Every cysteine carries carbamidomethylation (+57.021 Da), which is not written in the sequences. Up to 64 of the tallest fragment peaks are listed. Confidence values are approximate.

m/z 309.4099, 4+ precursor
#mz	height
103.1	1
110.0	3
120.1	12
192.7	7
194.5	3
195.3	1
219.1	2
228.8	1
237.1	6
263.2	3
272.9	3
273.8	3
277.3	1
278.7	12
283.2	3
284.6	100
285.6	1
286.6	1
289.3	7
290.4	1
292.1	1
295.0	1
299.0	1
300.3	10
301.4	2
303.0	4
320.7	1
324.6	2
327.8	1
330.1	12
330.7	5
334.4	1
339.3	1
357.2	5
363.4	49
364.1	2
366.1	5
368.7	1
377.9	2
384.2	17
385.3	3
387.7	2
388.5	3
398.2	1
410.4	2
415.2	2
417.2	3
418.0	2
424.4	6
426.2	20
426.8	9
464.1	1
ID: FVHPNDHVNR
Match probability: 99%
Mods: none
Calculated mass: 1233.6003 Da
Precursor mass error: +8.2 ppm
Bonds covered: 4 of 9
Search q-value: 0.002
Measured neutral mass: 1233.610 Da
Stretches of unproven order: V2-H3, N5-H7, V8-R10
Fragment annotation:
mz,ion
110.0,imm H
120.1,imm F
284.6,y_7(3+)
363.4,y_9(3+)
377.9,y_6(2+)
384.2,b_3
385.3,b_3 isotope
424.4,b_7(2+)
426.2,y_7(2+)

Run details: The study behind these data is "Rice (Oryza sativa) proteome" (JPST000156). Sample from Oryza sativa. Sample details: material: undifferentiated cultured cells; extract: tryptic digest; fraction: IEF fraction 5. Proteins were proteolysed with trypsin. The experiment used LTQ Orbitrap as its mass spectrometer. Fragment tolerance: 0.5 m/z.